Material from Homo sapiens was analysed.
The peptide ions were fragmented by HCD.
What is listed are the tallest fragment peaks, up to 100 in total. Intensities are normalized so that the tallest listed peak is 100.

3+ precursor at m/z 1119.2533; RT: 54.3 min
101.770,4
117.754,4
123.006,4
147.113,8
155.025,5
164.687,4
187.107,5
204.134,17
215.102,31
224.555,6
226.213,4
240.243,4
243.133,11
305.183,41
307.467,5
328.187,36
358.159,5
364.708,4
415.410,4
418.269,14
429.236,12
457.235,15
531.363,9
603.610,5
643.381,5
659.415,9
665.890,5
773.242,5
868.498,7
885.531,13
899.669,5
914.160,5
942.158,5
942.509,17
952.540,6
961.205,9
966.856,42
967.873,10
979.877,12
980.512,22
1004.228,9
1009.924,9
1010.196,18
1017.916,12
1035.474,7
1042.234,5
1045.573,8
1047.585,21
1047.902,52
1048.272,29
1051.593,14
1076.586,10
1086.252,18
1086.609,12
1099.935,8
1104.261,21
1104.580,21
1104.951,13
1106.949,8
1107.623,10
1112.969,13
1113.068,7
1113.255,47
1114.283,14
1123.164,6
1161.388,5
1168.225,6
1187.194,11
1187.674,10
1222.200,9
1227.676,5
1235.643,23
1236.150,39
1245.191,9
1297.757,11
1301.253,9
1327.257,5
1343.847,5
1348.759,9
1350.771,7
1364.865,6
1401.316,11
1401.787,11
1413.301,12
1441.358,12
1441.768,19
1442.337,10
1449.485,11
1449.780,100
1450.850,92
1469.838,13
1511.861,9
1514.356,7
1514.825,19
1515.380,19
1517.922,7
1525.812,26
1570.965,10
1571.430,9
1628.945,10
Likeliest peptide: VDLEPTVIDEVRTGTYRQLFHPEQLITGK as its M+1 isotope (good, 90%)
Mods: none | Chemical formula: C150H240N40O47 | Calculated monoisotopic mass: 3353.7620 Da | Neutral mass: 3354.738 Da (M+1 peak) | Order not fixed by the main ion series: V1-D2, P5-H21, P22-E23, Q24-L25
Fragment assignments: {"y1": 147.113, "a2": 187.107, "y2": 204.134, "b2": 215.102, "y3": 305.183, "b3": 328.187, "internal-DLE": 358.159, "y4": 418.269, "a4": 429.236, "b4": 457.235, "y6": 659.415, "prec-NH3+++": 1113.255, "b21++": 1235.643, "y21-NH3++": 1236.150, "y25++": 1449.780, "b26++": 1525.812}